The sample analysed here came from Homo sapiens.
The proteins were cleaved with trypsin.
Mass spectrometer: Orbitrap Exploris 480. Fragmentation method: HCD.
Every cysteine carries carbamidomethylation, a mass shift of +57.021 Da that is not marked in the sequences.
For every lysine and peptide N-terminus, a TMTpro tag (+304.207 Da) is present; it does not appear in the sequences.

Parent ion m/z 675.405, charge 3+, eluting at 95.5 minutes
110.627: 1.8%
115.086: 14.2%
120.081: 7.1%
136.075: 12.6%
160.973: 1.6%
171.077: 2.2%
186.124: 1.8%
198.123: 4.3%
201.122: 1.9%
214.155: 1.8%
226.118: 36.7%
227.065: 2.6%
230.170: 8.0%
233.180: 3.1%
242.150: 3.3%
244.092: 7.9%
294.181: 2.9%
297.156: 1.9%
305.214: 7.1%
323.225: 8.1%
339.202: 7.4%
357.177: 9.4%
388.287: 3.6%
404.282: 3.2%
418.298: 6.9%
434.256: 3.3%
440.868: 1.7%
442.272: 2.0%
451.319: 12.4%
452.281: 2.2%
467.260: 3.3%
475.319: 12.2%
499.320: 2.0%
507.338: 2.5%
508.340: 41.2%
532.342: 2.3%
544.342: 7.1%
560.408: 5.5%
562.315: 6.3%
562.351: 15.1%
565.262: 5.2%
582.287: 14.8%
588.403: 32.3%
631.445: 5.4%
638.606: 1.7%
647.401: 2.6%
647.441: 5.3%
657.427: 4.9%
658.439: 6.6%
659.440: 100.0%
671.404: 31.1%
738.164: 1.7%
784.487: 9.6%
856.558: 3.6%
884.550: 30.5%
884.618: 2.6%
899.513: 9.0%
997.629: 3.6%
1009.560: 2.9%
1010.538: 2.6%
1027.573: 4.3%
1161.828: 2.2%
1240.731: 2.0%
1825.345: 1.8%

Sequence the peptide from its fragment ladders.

The precursor appears at m/z 675.405 with charge 3+; its neutral mass is 2023.193 Da.

y series, C-terminal end first, starting from the mass of water plus a proton (19.018):
y1 451.319: +432.301 = K(+304.21)
y2 508.340: +57.021 = G
y3 671.404: +163.064 = Y
y4 784.487: +113.083 = L/I
y5 899.513: +115.026 = D
y6 1027.573: +128.060 = Q
MH+ exceeds the last y ion by 996.63, corresponding to a stretch of undetermined residues

b-ion series, N-terminus onward, starting at 1.007 (a proton):
b1 418.298: +417.291 = L/I with the terminal +304.21
b2 475.319: +57.021 = G
b3 588.403: +113.084 = L/I
b4 659.440: +71.037 = A
b6 884.550: +225.110 = possibly P + Q (order not shown)
b7 997.629: +113.079 = L/I
b9 1240.731: +243.102 = possibly D + Q, or E + N, or G + W (order not shown)

From these steps alone: LGLA<225.110>LQDLYGK. Each L may be isoleucine.

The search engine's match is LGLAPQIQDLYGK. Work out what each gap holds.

225.110 = PQ (calculated 225.111)
Its calculated mass is 2023.196 Da, and the precursor gives 2023.193.

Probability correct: 99%
Ion assignments: 451.319: y1+, 508.340: y2+, 671.404: y3+, 784.487: y4+, 899.513: y5+, 1027.573: y6+, 418.298: b1+, 475.319: b2+, 588.403: b3+, 659.440: b4+, 884.550: b6+, 997.629: b7+, 1240.731: b9+, 1009.560: y6-H2O+, 1010.538: y6-NH3+, 562.315: y7-NH3++, 560.408: a3+, 631.445: a4+, 856.558: a6+, 198.123: PQ-CO internal, 214.155: QI-CO internal, 226.118: PQ internal, 242.150: QI internal, 244.092: QD internal, 297.156: APQ internal, 339.202: PQI internal, 357.177: IQD internal, 467.260: PQIQ internal, 582.287: PQIQD internal, 136.075: immonium Y, 305.214: cleaved tag